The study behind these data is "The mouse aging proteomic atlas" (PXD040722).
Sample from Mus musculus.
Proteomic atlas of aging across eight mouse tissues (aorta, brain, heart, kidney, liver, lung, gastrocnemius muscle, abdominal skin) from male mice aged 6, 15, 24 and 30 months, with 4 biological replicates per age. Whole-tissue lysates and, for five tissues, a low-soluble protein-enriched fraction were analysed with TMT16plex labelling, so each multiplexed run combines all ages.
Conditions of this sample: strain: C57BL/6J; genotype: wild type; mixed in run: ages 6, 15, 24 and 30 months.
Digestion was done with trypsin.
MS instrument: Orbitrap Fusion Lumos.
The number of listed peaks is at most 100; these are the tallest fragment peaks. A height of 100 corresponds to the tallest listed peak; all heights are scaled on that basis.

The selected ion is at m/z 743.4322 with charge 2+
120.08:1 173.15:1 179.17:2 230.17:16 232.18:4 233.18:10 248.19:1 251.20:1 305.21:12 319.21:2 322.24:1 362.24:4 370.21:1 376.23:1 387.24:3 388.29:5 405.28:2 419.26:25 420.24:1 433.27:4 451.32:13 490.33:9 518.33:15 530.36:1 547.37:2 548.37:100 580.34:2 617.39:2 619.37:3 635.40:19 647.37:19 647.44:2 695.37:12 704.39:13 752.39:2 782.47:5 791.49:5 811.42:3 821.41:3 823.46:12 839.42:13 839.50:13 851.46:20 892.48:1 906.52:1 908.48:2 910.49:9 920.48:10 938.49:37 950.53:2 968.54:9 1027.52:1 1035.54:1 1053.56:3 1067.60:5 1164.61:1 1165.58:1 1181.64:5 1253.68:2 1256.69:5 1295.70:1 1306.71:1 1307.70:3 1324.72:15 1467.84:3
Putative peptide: [+304.2071]-GAFDGSVPK[+304.2071] 98%
Share of listed intensity explained: 47%; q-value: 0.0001; Protein match: AHNAK nucleoprotein (Ahnak, E9Q616); Order not shown by the fragments: none
Annotated peaks:
548.37 y2
938.49 b7
451.32 y1
839.42 b6
305.21 cleaved tag
695.37 b4
920.48 b7-H2O
910.49 a7
791.49 y5
433.27 b2
362.24 b1
811.42 a6
821.41 b6-H2O
752.39 b5
647.44 y3
405.28 a2
580.34 b3
120.08 immonium F
1035.54 b8
906.52 y6
530.36 y2-H2O
Another precursor seems to contribute: [+304.2071]-NVEGFSPK[+304.2071] [z=2] - b2 518.33, y3 635.40, b3 647.37, b4 704.39, y4 782.47, y5 839.50, b5 851.46, y6 968.54, y7 1067.60